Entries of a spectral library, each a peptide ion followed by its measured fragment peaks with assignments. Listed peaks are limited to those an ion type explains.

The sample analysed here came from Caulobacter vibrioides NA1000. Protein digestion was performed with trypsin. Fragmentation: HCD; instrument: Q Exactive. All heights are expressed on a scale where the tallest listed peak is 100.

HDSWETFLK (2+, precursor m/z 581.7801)
84.045 11 imm. E-H2O
84.081 27 imm. K-NH3
86.097 100 imm. L/I
102.055 8 imm. E
110.071 64 imm. H
120.081 68 imm. F
129.102 44 y1-H2O
130.086 24 y1-NH3
147.113 36 y1
159.091 11 imm. W
253.093 26 b2
260.197 11 y2
738.280 9 b6-H2O
756.290 8 b6
903.362 6 b7
910.457 6 y7
1025.498 13 y8
Estimated confidence: almost certain

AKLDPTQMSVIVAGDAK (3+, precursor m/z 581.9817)
129.102 59 y1-H2O
130.086 15 y1-NH3
147.113 26 y1
171.112 12 VA internal
185.165 21 VI-CO internal
187.107 13 SV internal
200.139 20 b2
213.160 16 VI internal
218.150 41 y2
327.166 12 PTQ internal
390.198 39 y4
428.252 30 b4
461.236 89 y5
477.740 16 b9-H2O(2+)
560.303 100 y6
673.387 94 y7
754.408 44 b7
772.456 32 y8
859.486 40 y9
885.453 13 b8
954.475 28 b9-H2O
990.530 14 y10
1071.552 30 b10
Estimated confidence: almost certain

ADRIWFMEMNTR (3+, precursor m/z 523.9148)
120.081 70 imm. F
159.091 29 imm. W
175.119 28 y1
343.169 10 b3
390.208 35 y3
456.260 11 b4
521.249 66 y4
632.282 10 y5-H2O
642.336 42 b5
650.293 100 y5
761.406 22 a6
781.327 43 y6
789.403 69 b6
920.460 11 b7
Estimated confidence: almost certain

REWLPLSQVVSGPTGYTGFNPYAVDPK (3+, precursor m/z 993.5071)
244.165 100 y2
341.688 14 b5(2+)
359.191 29 y3
496.769 7 b8-H2O(2+)
529.300 13 y5
546.253 27 PYAVD internal
555.305 26 b9(2+)
557.319 17 a4
585.314 92 b4
789.411 48 y7
795.458 36 b6
813.894 13 y15(2+)
814.396 19 y15(2+) isotope
882.477 15 b7
903.451 25 y8
1010.540 70 b8
1050.521 13 y9
1107.542 44 y10
1109.602 53 b9
1295.708 37 b11
1352.728 45 b12
1428.672 18 y13
1626.772 14 y15
1683.796 11 y16
1770.834 19 y17
Estimated confidence: almost certain

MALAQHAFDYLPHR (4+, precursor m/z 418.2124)
120.081 11 imm. F
136.076 36 imm. Y
157.134 17 AL-CO internal
175.090 21 a2
175.119 24 y1
185.128 5 AL internal
203.085 11 b2
205.119 19 y3(2+)
312.177 10 y2
337.164 5 AQH internal
392.199 6 y3-NH3
409.230 100 y3
471.196 5 HAFD internal
522.315 6 y4
685.372 5 y5
783.374 10 y6-NH3
947.463 5 y7
985.453 6 b9
1018.507 6 y8
Estimated confidence: almost certain

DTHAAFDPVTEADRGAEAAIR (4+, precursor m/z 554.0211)
169.133 5 PV-CO internal
175.119 13 y1
197.128 4 PV internal
263.102 3 FD internal
288.202 3 y2
354.140 6 b3
422.245 9 y8(2+)
425.177 10 b4
428.183 5 b8(2+)
430.276 5 y4
485.921 4 y14(3+)
496.216 11 b5
515.275 22 y10(2+)
579.798 19 y11(2+)
621.316 4 y12-H2O(2+)
630.320 100 y12(2+)
643.279 8 b6
679.854 10 y13(2+)
728.386 6 y14(2+)
740.299 7 b7-H2O
758.310 35 b7
855.362 9 b8
954.430 4 b9
Estimated confidence: almost certain